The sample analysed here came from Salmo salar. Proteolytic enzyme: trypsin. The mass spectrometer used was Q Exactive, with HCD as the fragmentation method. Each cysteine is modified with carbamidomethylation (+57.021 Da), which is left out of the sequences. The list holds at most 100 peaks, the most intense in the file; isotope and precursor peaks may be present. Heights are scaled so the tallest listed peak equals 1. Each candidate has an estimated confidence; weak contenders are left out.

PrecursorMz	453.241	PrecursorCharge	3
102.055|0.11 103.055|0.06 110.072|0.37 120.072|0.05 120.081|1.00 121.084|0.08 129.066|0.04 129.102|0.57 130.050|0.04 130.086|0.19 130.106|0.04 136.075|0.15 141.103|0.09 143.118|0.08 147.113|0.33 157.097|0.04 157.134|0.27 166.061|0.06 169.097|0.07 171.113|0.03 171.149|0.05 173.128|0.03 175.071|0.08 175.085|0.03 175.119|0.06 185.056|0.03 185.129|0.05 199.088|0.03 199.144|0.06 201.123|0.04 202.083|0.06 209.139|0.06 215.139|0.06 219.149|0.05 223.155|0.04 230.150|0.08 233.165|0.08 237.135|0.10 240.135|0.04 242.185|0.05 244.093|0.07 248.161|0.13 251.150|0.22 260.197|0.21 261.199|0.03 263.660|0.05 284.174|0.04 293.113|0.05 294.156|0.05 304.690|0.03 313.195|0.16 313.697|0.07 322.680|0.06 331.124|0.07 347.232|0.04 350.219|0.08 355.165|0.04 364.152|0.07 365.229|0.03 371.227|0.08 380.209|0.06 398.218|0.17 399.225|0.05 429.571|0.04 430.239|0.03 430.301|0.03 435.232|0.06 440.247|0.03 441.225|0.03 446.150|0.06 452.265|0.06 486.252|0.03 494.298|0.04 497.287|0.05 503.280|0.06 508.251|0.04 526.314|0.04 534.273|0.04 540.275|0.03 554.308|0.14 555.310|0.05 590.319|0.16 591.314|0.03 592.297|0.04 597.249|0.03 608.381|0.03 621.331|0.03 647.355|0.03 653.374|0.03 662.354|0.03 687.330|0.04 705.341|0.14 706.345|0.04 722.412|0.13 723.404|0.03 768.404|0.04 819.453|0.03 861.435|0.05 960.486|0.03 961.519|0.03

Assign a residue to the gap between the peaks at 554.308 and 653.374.
The gap amounts to 99.066; the matching residue is valine (V) at residue mass 99.068.

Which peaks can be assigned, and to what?
147.113 (y1 +K), 260.197 (y2 +L), 503.280 (y4 +NE), 590.319 (y5 +S), 705.341 (y6 +D), 861.435 (y8 +GV), 398.218 (b3 +FLH), 497.287 (b4 +V), 554.308 (b5 +G), 653.374 (b6 +V), 768.404 (b7 +D), 129.102 (y1-H2O), 130.086 (y1-NH3), 242.185 (y2-H2O), 371.227 (y3-H2O), 486.252 (y4-NH3), 687.330 (y6-H2O), 540.275 (y10-H2O++), 380.209 (b3-H2O), 233.165 (a2), 526.314 (a5), 157.097 (int. VG), 202.083 (int. SN), 209.139 (int. HV-CO), 223.155 (int. LH-CO), 237.135 (int. HV), 244.093 (int. NE), 251.150 (int. LH), 294.156 (int. HVG), 331.124 (int. SNE), 350.219 (int. LHV), 446.150 (int. DSNE), 102.055 (imm E), 110.072 (imm H), 120.081 (imm F), 121.084 (imm F M+1), 130.106 (y1-H2O M+1), 261.199 (y2 M+1), 399.225 (b3 M+1), 555.310 (b5 M+1), 706.345 (y6 M+1)

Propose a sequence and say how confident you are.
FLHVGVDSNELK (confidence 0.99)

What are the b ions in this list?
b3, b4, b5, b6 and b7.

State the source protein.
Complement C3 (LOC106595495, A0A1S3QRL5), residues 465 to 476 (not unique: other genes encoding it, 2).